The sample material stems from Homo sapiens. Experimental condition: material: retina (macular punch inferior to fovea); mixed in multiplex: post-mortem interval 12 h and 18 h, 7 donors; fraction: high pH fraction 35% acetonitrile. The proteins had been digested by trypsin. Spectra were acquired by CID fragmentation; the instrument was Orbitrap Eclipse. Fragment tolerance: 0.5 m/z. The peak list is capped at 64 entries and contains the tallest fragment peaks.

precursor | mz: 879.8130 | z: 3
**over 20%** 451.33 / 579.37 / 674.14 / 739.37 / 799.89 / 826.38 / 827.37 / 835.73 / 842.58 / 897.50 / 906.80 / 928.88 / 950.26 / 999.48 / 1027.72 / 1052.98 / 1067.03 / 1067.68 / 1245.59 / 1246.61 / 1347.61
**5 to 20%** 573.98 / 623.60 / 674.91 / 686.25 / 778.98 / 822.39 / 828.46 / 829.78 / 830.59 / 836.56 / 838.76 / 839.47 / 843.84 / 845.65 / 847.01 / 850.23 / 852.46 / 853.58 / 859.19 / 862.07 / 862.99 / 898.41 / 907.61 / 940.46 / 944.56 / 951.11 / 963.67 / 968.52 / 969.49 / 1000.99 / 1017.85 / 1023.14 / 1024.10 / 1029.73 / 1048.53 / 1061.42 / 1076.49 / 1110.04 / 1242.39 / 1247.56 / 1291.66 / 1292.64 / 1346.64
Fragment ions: {"451.33": "y1", "579.37": "y2", "739.37": "y3", "826.38": "y4", "897.50": "y5", "968.52": "y6", "1291.66": "y9", "1245.59": "b9", "623.60": "b9^2+", "1346.64": "b10", "674.14": "b10^2+", "778.98": "b12^2+", "835.73": "b13^2+", "906.80": "b15^2+", "950.26": "b16^2+", "862.07": "b14-18^2+", "827.37": "y4 M+1", "898.41": "y5 M+1", "1292.64": "y9 M+1"}
Sequence: [TMTpro]-SSFSQSFAVTPILAASC[Carbamidomethyl]QK[TMTpro] (0.99)
Chemical formula: C105[13C]14H191N25[15N]4O35S; Precursor mass error: +1.6 ppm; Intensity explained: 32%; Bond coverage: 9 of 18; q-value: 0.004; Protein's organism: Homo sapiens; Precursor neutral mass: 2636.417 Da; Order not fixed by the main ion series: S1-V9, P11-I12